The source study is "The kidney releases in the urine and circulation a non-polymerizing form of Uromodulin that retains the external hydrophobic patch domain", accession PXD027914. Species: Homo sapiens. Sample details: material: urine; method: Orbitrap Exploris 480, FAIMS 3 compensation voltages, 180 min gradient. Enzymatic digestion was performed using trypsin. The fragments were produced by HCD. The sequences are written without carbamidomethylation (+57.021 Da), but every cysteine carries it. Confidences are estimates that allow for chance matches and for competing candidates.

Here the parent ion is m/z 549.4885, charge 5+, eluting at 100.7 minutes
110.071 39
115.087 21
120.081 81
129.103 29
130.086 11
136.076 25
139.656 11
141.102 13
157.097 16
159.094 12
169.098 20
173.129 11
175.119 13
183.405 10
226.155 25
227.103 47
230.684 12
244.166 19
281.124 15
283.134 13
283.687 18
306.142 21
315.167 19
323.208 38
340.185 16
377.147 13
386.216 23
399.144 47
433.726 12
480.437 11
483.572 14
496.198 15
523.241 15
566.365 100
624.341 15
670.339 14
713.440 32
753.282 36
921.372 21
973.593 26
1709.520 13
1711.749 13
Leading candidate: HTCPPCPAPELLGGPSVFLFPPKPK
Assignment confidence: 0.90
Modified residues: only the fixed ones | Theoretical neutral mass: 2742.4026 Da | Intensity explained: 66% | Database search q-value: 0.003 | Termini: one end was not made by the enzyme
Peak annotations: {"y2": 244.166, "y5": 566.365, "y5++": 283.687, "y6": 713.440, "y8": 973.593, "b3": 399.144, "b4": 496.198, "b6": 753.282, "b6++": 377.147, "b8": 921.372, "y1-H2O": 129.103, "y1-NH3": 130.086, "y2-H2O": 226.155, "internal-PA-CO": 141.102, "internal-PA": 169.098, "internal-PE": 227.103, "internal-PPK": 323.208, "internal-PEL": 340.185, "imm(H)": 110.071, "imm(F)": 120.081}